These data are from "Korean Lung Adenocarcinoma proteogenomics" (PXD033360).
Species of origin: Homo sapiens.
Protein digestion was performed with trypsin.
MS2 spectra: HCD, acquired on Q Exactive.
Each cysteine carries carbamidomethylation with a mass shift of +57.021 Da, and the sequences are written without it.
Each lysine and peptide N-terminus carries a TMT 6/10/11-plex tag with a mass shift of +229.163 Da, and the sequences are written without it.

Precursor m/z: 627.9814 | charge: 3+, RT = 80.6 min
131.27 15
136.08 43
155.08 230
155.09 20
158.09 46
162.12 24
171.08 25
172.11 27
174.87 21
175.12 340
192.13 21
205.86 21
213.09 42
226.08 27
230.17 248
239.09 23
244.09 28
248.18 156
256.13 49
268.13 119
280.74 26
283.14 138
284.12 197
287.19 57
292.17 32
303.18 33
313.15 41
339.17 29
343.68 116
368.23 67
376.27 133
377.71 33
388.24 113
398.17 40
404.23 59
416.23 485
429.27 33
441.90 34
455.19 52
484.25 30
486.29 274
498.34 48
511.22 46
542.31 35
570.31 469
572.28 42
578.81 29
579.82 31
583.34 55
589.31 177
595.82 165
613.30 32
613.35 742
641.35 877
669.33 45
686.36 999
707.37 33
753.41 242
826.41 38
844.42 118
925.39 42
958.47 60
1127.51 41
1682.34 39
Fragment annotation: 155.08 -> internal PG | 158.09 -> y1-NH3 | 175.12 -> y1 | 226.08 -> internal EN-H2O | 230.17 -> whole tag | 244.09 -> internal EN | 256.13 -> internal GTP | 283.14 -> internal PGQ | 284.12 -> internal EPG | 287.19 -> b1 | 303.18 -> y3 | 313.15 -> internal GTPG | 343.68 -> y7^2+ | 388.24 -> a2 | 398.17 -> internal PGEN | 404.23 -> y4 | 416.23 -> b2 | 455.19 -> internal PGENG | 570.31 -> b4 | 572.28 -> y6-NH3 | 589.31 -> y6 | 613.35 -> a5 | 641.35 -> b5 | 669.33 -> y7-NH3 | 686.36 -> y7 | 826.41 -> y9-H2O | 844.42 -> y9 | 958.47 -> y10 | 1127.51 -> y12-NH3
Possible sequences:
* GEPGAPGENGTPGQTGAR (0.99)
Calculated mass: 1880.9180 Da
Intensity explained: 74%
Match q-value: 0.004
Protein match: Collagen alpha-2(I) chain (COL1A2, P08123)
Species: Homo sapiens
Observed mass: 1880.922 Da
Residues the ladder does not order: P3-G4, P6-E8, G10-T11, G13-Q14, G16-A17